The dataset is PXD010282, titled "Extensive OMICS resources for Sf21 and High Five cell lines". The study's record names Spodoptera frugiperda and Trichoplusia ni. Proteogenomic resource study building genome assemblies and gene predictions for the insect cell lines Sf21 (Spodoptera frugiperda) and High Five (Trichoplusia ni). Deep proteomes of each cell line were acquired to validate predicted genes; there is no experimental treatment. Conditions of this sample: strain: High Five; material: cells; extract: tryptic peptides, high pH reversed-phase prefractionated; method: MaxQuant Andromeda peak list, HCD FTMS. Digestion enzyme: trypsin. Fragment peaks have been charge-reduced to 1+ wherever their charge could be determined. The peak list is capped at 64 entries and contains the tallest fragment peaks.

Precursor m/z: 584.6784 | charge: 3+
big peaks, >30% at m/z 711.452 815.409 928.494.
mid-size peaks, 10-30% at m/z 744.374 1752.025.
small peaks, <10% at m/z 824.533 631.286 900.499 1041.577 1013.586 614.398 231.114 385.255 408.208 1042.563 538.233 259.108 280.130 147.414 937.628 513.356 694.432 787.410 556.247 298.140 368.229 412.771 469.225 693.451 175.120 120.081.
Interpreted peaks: 175.120 = y1 +R; 385.255 = y3 +PL; 513.356 = y4 +K; 614.398 = y5 +T; 711.452 = y6 +P; 824.533 = y7 +I; 412.771 = y7(2+); 937.628 = y8 +I; 631.286 = b5; 744.374 = b6 +I; 815.409 = b7 +A; 408.208 = b7(2+); 928.494 = b8 +I; 1041.577 = b9 +I; 368.229 = y3-17; 694.432 = y6-17; 787.410 = a7; 900.499 = a8; 1013.586 = a9; 1752.025 = p
Sequence: RICEEIAIIPTKPLR
Reliability: 99%
Modified residues: none; Formula: C78H138N22O21S; Monoisotopic mass: 1751.0128 Da; Share of listed intensity explained: 91%; Cleavages seen: 9 of 14; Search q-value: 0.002; Precursor neutral mass: 1751.013 Da; Order not fixed by the main ion series: R1-E5, P13-L14